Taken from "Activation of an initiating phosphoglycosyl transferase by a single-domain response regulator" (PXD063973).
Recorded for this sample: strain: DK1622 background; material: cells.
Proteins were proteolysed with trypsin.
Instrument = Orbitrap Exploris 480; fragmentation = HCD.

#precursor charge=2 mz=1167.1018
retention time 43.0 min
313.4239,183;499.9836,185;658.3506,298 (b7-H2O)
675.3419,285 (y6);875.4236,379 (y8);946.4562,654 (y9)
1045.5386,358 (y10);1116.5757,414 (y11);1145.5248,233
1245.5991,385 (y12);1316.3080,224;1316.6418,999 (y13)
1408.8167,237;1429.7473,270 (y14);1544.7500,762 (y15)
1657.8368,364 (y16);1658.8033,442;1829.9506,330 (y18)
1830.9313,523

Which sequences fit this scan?
LFGSVTALDIAEAVAAEGQSIDR - very high

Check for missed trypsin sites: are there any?
It has none.

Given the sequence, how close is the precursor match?
The mass error is -0.9 ppm, as the calculated m/z is 1167.1028.